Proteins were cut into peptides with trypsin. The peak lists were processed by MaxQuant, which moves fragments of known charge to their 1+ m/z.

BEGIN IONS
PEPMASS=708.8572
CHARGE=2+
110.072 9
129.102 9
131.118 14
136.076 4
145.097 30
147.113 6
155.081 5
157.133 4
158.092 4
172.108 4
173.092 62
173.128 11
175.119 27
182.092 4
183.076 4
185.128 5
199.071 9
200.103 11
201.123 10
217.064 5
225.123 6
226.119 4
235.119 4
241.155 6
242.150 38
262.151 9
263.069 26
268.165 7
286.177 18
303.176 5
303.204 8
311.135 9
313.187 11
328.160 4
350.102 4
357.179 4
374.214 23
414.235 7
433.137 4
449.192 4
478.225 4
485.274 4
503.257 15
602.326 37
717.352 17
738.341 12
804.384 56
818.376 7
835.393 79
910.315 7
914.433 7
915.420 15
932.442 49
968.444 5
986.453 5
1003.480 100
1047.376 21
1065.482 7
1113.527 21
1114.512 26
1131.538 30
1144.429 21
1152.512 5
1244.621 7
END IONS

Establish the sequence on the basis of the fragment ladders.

The precursor at m/z 708.8572, charge 2+, has a neutral mass of 1415.700 Da.

Series: y; read from: C-terminus; start: water plus a proton (19.018):
y1 175.119: +156.101 = R
y2 303.176: +128.057 = Q
y3 374.214: +71.038 = A
y4 503.257: +129.043 = E
y5 602.326: +99.069 = V
y6 717.352: +115.026 = D
y7 804.384: +87.032 = S
y8 932.442: +128.058 = Q
y9 1003.480: +71.038 = A
y10 1131.538: +128.058 = Q
y11 1244.621: +113.083 = L/I
Gap from the last y ion to MH+: 172.09 = possibly A + T (order not shown)

With a proton (1.007) as the starting point, the b ladder from the N-terminus reads:
b2 173.092: +172.085 = possibly A + T (order not shown)
b3 286.177: +113.085 = L/I
b4 414.235: +128.058 = Q
b5 485.274: +71.039 = A

So far the sequence reads [gap 172.085]LQAQSDVEAQR, with masses in place of the unread parts. L is written for L/I.

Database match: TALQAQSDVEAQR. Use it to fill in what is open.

TA accounts for the 172.085 gap (calc. 172.085).
Whole peptide: calculated 1415.700 Da, measured 1415.700.

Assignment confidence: 99%
Peak annotations: y9 (1003.48), b2 (173.09), y7 (804.38), y8 (932.44), int LQ (242.15), y5 (602.33), y10 (1131.54), a2 (145.10), y1 (175.12), y10-NH3 (1114.51), y3 (374.21), y10-H2O (1113.53), b3 (286.18), y6 (717.35), y8-NH3 (915.42), y4 (503.26), int ALQ (313.19), int QA (200.10), y11 (1244.62), y8-H2O (914.43), b3-H2O (268.17), b4 (414.24), y9-NH3 (986.45), y2 (303.18), int AL (185.13), b2-H2O (155.08), int AL-CO (157.13), b5 (485.27), int QA-CO (172.11), y1-NH3 (158.09), int QAQ (328.16)